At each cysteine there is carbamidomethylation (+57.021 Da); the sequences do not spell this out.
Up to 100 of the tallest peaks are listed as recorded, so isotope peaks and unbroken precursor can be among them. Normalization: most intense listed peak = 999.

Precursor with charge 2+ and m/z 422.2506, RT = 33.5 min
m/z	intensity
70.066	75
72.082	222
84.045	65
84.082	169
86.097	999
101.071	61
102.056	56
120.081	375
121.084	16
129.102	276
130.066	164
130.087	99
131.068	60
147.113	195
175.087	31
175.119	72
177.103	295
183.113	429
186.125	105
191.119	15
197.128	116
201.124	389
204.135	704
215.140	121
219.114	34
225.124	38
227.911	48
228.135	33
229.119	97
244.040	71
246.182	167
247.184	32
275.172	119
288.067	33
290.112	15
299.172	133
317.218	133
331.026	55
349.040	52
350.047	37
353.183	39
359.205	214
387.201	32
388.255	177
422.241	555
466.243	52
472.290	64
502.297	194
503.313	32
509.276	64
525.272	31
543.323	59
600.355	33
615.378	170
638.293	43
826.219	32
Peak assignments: 72.082 (imm(V)); 84.045 (imm(E-18)); 84.082 (imm(K-17)); 86.097 (imm(L/I)); 102.056 (a1); 129.102 (y1-18); 130.087 (y1-17); 147.113 (y1); 186.125 (y2-18); 201.124 (a2); 204.135 (y2); 228.135 (int LN); 229.119 (b2); 299.172 (int LNA); 317.218 (y3); 388.255 (y4); 502.297 (y5); 509.276 (b5-18); 615.378 (y6)
Ranked matches:
1) EVLNALGK - 99%
Molecular formula: C37H66N10O12 | Calculated mass: 842.4862 Da | Error: +0.6 ppm | Backbone bonds with an ion: 6 of 7 | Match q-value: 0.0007 | From protein: Amine oxidase [flavin-containing] A (Maoa, Q64133) | Protein positions: 458-465 | Organism: Mus musculus | Measured neutral mass: 842.487 Da

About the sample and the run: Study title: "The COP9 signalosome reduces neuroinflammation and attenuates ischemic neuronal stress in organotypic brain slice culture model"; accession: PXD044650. The biological source of the sample is Mus musculus. The sample: strain: BV2; material: BV2 microglial cells lysate; time: 6 h. Proteins were subjected to digestion with trypsin. Tandem mass spectra were obtained on Q Exactive HF.